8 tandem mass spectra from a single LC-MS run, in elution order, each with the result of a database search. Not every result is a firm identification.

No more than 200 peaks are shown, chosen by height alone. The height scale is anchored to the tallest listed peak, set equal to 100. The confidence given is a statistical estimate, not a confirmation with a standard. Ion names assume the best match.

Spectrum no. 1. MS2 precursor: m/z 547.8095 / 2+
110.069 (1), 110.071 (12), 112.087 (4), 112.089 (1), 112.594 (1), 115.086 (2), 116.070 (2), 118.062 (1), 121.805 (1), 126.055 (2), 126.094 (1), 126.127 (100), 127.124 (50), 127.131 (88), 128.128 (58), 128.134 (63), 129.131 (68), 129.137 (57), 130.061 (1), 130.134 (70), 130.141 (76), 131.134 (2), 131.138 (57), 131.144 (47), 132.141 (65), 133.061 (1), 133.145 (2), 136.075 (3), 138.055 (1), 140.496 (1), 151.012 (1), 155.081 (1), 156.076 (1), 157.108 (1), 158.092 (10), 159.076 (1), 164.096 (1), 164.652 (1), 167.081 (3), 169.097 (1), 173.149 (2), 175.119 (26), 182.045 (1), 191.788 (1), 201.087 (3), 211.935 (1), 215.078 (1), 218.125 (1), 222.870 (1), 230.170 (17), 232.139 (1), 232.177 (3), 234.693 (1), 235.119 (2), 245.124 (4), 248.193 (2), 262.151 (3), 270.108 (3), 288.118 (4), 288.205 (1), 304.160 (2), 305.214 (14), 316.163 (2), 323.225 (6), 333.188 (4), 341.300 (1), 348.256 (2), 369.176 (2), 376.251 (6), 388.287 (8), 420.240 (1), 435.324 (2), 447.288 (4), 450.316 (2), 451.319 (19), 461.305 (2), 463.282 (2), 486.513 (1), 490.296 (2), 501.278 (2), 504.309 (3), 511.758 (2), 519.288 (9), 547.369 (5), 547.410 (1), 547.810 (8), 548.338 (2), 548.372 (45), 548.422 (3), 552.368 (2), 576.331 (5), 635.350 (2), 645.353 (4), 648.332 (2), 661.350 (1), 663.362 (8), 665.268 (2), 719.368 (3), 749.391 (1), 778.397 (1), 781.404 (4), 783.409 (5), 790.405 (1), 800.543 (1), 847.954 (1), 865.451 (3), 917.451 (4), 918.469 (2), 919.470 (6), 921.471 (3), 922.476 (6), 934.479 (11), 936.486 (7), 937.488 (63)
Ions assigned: Imm-R-NH3 (112.087); reporter ion (126.127); reporter ion (127.124); reporter ion (127.131); reporter ion (128.128); reporter ion (128.134); reporter ion (129.131); reporter ion (129.137); reporter ion (130.134); reporter ion (130.141); reporter ion (131.134); reporter ion (131.138); reporter ion (131.144); reporter ion (132.141); reporter ion (133.145); y1-H2O (157.108); y1-NH3 (158.092); y1 (175.119); y2 (232.139); tag ion (305.214); a1 (348.256); b1 (376.251); b2 (447.288); y5-H2O (501.278); y5 (519.288); prec²⁺ (547.810); b3 (576.331); y6 (648.332); y7 (719.368)
Sequence: (tmtpro)-AAELSSGR
Confidence: low, 45%

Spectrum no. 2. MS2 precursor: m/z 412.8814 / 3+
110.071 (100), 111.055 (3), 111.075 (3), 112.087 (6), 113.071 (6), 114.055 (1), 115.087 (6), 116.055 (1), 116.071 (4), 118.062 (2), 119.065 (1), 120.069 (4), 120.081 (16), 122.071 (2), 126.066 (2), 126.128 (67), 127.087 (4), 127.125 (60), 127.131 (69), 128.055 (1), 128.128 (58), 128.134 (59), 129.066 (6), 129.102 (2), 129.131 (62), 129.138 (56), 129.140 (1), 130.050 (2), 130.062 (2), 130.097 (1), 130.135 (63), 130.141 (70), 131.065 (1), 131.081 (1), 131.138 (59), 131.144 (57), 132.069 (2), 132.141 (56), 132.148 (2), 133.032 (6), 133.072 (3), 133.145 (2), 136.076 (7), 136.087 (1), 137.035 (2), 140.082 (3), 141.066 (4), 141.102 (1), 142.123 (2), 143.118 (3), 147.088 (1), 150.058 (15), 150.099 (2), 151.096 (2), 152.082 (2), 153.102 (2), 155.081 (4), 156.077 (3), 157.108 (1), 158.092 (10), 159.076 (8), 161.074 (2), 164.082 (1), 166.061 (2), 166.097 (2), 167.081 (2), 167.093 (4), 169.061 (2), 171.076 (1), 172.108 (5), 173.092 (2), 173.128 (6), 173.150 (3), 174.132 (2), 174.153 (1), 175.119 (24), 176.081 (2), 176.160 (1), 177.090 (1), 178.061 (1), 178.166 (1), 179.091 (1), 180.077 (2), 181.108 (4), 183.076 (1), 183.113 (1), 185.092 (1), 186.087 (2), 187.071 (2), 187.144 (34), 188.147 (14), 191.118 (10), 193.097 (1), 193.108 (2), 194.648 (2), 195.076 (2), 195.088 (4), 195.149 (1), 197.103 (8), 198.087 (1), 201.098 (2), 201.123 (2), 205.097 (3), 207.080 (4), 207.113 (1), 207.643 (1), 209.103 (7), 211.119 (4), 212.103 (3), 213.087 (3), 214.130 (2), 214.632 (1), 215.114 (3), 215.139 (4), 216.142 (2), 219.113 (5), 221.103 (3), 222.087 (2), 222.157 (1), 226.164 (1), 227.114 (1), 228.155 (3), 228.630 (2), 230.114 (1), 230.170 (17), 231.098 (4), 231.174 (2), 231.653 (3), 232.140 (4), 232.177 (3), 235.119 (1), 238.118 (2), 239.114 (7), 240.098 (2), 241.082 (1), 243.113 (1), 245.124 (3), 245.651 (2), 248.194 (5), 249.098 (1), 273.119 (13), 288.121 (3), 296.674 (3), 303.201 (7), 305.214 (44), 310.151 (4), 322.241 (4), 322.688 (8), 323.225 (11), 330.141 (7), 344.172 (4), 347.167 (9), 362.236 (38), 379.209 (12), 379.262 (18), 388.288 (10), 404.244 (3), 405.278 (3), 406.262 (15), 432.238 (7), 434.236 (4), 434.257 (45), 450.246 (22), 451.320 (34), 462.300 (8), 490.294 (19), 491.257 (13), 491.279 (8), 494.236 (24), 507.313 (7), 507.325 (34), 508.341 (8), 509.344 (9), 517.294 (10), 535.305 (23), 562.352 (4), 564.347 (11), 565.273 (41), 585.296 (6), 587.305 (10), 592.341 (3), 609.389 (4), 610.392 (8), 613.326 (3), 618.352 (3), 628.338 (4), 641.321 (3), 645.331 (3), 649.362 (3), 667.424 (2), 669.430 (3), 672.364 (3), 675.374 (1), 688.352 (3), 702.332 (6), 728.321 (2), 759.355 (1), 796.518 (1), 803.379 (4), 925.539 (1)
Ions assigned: Imm-H (110.071); Imm-H iso1 (111.075); Imm-R-NH3 (112.087); Imm-F (120.081); reporter ion (126.128); reporter ion (127.125); reporter ion (127.131); reporter ion (128.128); reporter ion (128.134); reporter ion (129.131); reporter ion (129.138); reporter ion (129.140); reporter ion (130.135); reporter ion (130.141); reporter ion (131.138); reporter ion (131.144); reporter ion (132.141); reporter ion (132.148); reporter ion (133.145); y2-NH3 (273.119); tag ion (305.214); internal THA (310.151); y3-NH3 (330.141); y3 (347.167); a1 (406.262); internal AFGR (432.238); b1 (434.257); y4 (494.236); a2 (507.313); b2-H2O (517.294); b2 (535.305); y5 (565.273); b3 (672.364); y6 (702.332); y7 (803.379)
Sequence: (tmtpro)-ETHAFGRD
Confidence: medium, 75%

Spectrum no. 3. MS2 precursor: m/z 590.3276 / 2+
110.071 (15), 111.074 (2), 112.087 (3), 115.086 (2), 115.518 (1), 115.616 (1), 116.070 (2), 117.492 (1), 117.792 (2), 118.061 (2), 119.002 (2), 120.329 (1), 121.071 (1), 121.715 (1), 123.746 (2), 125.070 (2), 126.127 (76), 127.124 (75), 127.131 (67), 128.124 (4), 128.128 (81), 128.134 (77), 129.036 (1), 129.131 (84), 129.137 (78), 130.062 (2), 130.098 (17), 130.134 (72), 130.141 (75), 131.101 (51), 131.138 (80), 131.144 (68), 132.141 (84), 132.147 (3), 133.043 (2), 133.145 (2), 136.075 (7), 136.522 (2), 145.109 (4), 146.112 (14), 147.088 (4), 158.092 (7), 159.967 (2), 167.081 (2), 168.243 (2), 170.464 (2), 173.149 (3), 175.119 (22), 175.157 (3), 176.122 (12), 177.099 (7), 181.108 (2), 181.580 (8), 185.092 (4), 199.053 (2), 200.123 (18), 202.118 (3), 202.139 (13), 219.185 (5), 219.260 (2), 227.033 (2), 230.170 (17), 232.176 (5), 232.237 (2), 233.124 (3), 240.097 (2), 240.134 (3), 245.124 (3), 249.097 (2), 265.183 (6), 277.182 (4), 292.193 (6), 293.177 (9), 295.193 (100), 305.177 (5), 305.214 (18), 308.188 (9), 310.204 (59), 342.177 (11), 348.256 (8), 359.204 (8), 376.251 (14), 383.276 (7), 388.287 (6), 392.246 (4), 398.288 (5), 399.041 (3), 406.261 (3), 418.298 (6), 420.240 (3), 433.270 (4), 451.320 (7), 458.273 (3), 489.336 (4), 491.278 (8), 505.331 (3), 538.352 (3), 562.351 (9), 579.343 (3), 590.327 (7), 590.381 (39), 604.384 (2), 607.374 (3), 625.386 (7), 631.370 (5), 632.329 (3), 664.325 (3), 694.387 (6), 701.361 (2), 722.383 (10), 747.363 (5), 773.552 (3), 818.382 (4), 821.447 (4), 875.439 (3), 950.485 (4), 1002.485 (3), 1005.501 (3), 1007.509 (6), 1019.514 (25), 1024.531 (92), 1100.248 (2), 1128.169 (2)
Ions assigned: Imm-R-NH3 (112.087); reporter ion (126.127); reporter ion (127.124); reporter ion (127.131); reporter ion (128.124); reporter ion (128.128); reporter ion (128.134); reporter ion (129.131); reporter ion (129.137); reporter ion (130.134); reporter ion (130.141); reporter ion (131.138); reporter ion (131.144); reporter ion (132.141); reporter ion (132.147); Imm-C(cam) (133.043); reporter ion (133.145); y1-NH3 (158.092); y1 (175.119); y2-NH3 (245.124); tag ion (305.214); y3-NH3 (342.177); y3 (359.204); b1 (392.246); y4 (458.273); b2 (505.331); b3 (562.351); prec²⁺ (590.327); a4 (694.387); b4 (722.383); b5 (821.447)
Sequence: (tmtpro)-SLGC(cam)VPSR
Confidence: medium, 75%

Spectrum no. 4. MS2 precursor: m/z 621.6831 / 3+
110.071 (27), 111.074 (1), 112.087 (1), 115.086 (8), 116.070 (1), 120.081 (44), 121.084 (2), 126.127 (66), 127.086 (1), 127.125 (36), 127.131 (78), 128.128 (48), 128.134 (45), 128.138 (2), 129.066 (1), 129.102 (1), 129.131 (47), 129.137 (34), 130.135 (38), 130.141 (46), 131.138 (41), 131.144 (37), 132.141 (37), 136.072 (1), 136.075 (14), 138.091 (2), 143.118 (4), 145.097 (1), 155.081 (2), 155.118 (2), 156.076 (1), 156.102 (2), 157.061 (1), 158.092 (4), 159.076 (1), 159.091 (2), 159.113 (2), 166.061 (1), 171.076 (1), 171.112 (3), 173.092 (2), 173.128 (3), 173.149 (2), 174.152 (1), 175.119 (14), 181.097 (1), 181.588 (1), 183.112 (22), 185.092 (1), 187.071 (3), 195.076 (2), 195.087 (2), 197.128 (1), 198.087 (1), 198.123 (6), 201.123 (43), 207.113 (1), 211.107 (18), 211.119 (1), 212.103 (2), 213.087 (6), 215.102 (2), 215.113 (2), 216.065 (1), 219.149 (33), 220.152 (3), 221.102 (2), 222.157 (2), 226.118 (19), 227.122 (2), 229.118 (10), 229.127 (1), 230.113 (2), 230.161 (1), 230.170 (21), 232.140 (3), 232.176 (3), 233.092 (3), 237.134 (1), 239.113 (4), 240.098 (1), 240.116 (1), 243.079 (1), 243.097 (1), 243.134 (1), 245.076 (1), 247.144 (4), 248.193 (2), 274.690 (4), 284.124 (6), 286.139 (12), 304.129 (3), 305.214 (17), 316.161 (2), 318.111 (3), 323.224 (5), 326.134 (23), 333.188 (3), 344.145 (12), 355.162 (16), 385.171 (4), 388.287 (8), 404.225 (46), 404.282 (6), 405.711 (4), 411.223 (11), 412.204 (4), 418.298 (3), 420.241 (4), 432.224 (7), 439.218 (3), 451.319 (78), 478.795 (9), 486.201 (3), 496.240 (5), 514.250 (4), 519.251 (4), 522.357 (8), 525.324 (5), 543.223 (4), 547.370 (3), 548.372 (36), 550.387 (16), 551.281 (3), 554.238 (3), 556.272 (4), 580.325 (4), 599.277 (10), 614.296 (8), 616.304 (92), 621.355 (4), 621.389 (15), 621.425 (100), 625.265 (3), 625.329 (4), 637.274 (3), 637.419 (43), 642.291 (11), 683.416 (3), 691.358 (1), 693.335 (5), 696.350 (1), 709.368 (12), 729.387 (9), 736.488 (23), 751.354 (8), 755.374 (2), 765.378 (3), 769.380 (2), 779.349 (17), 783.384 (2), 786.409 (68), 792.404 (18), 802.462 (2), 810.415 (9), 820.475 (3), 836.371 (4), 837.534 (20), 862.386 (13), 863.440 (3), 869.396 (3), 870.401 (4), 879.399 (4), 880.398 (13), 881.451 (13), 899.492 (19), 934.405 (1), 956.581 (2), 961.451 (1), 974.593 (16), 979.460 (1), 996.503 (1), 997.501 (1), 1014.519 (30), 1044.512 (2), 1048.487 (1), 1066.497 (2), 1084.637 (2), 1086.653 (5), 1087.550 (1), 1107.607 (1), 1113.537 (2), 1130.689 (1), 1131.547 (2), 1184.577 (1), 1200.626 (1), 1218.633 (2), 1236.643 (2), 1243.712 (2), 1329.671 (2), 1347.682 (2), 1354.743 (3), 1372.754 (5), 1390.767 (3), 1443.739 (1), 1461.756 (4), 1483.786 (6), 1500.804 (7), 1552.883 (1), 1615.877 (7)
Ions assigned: no ion series assigned
Sequence: none found

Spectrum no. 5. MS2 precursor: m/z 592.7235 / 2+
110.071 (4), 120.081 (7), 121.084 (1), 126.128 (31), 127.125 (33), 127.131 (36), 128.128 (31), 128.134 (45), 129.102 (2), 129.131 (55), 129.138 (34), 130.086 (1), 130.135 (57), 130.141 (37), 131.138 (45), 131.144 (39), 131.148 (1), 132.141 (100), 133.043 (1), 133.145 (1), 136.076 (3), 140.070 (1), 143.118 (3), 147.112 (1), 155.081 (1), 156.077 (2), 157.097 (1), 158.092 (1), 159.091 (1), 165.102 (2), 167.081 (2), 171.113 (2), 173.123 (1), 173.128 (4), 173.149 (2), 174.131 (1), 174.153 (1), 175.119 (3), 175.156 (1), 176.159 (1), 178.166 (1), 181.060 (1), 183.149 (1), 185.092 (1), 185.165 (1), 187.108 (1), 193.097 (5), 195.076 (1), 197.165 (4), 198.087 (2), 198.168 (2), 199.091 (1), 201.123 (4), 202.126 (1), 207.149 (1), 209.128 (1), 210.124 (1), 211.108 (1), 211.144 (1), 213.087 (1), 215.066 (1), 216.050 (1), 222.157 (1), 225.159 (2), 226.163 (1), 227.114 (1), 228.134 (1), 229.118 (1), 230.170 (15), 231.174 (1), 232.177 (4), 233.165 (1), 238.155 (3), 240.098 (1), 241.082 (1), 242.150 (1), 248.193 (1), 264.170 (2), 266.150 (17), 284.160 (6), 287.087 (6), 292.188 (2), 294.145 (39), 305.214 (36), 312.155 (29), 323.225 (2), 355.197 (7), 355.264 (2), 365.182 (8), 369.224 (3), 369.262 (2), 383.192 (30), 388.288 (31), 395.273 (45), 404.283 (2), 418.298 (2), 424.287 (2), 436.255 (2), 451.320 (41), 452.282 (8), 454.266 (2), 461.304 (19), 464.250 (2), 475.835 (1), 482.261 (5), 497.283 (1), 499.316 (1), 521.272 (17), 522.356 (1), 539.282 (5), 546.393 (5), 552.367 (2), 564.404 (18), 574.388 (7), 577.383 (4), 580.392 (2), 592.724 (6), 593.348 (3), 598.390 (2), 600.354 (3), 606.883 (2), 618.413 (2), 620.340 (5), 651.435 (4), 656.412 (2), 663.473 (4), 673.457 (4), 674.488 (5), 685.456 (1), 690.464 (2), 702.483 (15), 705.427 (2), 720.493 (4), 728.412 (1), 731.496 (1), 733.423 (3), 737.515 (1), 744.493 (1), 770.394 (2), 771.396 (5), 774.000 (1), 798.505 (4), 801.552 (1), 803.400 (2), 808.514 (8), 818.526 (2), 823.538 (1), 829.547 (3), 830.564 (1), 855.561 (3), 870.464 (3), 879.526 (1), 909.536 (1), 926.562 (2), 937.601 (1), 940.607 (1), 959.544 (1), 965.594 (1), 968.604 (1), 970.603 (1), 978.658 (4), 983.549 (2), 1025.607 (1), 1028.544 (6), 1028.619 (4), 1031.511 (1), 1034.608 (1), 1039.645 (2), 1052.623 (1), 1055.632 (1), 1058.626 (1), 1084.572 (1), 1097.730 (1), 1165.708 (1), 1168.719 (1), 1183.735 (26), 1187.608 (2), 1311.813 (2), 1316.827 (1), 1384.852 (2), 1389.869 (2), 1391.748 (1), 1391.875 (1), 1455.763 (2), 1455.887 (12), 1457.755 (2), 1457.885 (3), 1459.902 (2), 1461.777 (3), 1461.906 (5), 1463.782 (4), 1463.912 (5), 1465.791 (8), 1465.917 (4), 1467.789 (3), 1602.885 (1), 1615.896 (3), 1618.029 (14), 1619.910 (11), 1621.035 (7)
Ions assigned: no ion series assigned
Sequence: no reliable match

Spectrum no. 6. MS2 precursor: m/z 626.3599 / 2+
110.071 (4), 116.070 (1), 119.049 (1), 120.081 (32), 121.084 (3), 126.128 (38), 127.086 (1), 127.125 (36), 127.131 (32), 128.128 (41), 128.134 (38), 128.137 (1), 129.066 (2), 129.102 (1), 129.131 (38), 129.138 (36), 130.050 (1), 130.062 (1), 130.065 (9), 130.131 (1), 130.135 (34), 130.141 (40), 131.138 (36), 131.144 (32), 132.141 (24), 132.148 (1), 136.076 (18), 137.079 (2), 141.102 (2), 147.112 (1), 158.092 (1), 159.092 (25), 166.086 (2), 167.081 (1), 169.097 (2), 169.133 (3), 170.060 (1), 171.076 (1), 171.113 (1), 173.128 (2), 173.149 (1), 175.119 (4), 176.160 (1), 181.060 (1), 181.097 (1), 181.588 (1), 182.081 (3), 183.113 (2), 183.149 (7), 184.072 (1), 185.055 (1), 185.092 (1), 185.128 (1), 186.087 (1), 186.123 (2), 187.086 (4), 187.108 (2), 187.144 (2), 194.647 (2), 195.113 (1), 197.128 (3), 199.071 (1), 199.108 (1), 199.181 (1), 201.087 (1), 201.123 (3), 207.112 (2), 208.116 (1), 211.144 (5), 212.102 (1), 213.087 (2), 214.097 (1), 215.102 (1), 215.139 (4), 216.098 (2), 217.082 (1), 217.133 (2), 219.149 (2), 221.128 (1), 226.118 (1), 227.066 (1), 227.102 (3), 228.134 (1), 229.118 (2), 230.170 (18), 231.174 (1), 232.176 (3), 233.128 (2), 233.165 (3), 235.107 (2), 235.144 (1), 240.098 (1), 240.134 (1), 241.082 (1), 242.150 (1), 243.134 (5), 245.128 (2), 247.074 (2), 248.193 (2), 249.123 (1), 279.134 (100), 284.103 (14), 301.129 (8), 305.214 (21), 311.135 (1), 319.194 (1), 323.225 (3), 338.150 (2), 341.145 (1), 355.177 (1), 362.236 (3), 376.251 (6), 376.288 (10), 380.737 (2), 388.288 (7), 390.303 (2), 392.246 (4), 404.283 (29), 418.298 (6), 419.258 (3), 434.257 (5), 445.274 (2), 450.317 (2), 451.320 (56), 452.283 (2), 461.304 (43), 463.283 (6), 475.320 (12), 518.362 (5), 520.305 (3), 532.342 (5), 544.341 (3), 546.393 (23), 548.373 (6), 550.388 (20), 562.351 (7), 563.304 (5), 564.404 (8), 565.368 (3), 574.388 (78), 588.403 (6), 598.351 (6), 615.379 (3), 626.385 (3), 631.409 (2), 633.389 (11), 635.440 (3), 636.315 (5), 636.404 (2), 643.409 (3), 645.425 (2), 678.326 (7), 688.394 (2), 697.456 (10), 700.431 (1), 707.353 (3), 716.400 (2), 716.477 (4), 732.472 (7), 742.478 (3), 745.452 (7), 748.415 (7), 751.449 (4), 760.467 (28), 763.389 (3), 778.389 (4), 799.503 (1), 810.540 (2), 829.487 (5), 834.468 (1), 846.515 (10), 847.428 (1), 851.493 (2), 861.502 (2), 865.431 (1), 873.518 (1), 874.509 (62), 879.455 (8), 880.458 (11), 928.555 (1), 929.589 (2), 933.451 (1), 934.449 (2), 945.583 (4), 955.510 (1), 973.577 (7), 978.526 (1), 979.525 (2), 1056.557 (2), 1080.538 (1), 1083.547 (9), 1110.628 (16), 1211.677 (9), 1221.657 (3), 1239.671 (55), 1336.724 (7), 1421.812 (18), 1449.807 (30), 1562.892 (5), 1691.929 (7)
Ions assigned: no ion series assigned
Sequence: unassigned

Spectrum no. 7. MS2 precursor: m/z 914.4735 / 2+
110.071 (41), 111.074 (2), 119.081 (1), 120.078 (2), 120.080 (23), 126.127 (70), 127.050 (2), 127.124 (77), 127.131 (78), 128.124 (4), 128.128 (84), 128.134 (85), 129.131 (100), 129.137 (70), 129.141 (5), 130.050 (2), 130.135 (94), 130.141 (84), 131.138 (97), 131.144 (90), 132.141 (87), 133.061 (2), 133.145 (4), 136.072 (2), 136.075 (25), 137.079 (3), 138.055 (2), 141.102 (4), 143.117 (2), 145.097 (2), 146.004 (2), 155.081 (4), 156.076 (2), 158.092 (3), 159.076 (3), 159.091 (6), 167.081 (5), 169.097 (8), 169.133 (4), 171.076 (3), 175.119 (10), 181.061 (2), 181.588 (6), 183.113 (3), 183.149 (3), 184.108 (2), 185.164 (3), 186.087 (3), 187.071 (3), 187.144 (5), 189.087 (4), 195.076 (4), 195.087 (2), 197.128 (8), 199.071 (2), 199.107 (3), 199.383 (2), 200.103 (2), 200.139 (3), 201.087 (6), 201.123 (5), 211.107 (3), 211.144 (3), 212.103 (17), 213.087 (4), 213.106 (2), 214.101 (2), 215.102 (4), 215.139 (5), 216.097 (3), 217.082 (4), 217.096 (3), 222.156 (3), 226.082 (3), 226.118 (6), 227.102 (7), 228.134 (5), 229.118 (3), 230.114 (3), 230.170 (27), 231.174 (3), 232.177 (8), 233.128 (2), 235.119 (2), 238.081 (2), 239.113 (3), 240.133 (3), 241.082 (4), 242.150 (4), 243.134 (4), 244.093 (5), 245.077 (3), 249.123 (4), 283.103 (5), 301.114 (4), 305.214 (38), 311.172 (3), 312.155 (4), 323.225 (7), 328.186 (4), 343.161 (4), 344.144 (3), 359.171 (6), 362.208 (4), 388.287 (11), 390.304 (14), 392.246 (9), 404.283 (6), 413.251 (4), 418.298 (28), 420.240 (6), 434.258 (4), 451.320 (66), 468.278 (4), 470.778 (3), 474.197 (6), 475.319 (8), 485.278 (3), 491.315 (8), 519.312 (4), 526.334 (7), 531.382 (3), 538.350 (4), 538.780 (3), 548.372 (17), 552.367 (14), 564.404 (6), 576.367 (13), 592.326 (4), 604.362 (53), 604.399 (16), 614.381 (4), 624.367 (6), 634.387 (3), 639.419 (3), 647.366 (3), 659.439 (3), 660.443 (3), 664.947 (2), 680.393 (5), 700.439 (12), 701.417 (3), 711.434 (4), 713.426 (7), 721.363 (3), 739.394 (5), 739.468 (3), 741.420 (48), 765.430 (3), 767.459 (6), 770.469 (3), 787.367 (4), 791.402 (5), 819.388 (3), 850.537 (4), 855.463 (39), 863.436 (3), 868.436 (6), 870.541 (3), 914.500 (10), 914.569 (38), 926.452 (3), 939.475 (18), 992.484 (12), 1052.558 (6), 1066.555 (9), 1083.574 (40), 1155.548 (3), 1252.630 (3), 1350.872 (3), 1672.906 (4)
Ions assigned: no ion series assigned
Sequence: unassigned

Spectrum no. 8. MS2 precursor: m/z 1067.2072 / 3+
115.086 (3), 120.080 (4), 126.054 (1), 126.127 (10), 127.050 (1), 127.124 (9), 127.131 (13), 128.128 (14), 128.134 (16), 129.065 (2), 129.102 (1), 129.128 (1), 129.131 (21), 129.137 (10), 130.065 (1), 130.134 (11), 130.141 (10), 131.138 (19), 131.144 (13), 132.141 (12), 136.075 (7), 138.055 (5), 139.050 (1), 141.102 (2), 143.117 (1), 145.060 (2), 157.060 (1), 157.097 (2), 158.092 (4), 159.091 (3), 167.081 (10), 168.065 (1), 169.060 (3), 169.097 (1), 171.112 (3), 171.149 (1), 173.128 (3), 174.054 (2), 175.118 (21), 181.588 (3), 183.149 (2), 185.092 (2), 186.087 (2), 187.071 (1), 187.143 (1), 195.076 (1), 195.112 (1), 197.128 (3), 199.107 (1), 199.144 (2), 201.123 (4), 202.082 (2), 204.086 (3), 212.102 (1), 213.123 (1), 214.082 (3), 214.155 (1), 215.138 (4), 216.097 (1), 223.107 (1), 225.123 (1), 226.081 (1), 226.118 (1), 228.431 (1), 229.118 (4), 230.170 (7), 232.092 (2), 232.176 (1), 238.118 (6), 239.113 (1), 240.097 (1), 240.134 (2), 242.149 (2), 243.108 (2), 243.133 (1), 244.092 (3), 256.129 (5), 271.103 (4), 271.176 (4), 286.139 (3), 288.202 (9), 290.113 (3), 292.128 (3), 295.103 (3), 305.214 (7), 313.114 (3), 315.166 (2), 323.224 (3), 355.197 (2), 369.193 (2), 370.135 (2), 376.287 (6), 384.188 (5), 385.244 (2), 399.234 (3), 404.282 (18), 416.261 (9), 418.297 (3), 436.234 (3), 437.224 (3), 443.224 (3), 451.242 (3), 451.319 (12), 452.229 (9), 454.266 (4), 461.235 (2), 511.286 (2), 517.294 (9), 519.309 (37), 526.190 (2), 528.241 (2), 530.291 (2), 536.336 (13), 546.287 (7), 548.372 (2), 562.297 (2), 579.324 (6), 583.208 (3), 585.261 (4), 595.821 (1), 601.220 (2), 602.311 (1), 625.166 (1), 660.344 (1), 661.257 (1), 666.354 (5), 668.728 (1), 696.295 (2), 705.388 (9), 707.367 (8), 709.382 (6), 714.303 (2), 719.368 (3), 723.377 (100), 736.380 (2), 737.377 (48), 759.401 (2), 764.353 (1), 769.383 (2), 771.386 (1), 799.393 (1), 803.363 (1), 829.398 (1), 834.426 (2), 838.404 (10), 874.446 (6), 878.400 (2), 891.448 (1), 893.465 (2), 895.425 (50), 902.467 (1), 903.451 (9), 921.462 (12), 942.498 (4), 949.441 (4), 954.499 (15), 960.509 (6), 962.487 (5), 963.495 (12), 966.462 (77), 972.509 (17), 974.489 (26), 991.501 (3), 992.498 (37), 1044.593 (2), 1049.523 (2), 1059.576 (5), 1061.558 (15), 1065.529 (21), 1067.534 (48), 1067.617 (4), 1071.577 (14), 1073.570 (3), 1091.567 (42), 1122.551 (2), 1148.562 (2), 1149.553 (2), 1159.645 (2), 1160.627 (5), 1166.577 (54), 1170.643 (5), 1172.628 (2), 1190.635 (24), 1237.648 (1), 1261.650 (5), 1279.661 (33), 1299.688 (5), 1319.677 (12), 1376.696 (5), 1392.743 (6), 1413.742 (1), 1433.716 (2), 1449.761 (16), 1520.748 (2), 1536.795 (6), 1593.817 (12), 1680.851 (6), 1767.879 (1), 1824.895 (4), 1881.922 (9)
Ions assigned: no ion series assigned
Sequence: unassigned

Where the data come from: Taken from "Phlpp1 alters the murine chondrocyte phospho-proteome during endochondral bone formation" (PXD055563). Sample organism: Mus musculus. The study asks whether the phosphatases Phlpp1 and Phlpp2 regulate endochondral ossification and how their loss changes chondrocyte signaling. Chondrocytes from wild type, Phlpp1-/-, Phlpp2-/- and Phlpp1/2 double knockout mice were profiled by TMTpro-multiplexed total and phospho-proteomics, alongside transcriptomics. Conditions of this sample: material: chondrocytes; extract: total protein (unenriched); fraction: 04. Digested with trypsin. Spectra from Orbitrap Fusion Lumos.